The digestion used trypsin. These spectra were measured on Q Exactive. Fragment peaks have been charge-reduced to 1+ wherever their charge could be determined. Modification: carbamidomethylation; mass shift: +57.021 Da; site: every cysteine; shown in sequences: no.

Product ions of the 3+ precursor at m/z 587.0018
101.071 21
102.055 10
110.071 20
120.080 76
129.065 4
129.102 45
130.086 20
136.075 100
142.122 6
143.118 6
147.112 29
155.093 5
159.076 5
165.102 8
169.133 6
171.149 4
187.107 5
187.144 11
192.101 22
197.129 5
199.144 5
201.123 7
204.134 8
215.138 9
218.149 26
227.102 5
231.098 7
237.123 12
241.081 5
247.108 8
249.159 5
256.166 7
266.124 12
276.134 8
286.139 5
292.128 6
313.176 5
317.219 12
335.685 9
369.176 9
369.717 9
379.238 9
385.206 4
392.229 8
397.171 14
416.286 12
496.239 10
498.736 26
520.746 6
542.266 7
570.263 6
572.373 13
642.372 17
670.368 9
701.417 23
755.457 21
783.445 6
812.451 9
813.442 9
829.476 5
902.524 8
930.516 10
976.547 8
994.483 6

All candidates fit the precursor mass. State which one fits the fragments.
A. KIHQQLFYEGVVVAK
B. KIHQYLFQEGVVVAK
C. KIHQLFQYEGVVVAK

Selected: B, KIHQYLFQEGVVVAK.

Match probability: 0.99
Interpreted peaks:
101.071	Imm-Q
102.055	Imm-E
110.071	Imm-H
120.080	Imm-F
129.102	y_1-18
130.086	y_1-17
136.075	Imm-Y
147.112	y_1
171.149	internal VV-28
199.144	internal VV
201.123	y_2-17
218.149	y_2
256.166	internal GVV
266.124	internal HQ
276.134	internal FQ
286.139	internal EGV
292.128	internal QY
317.219	y_3
335.685	b_5(2+)
379.238	b_3
385.206	internal EGVV
392.229	b_6(2+)
416.286	y_4
572.373	y_6
642.372	a_5
670.368	b_5
701.417	y_7
755.457	a_6
783.445	b_6
812.451	y_8-17
829.476	y_8
902.524	a_7
930.516	b_7
976.547	y_9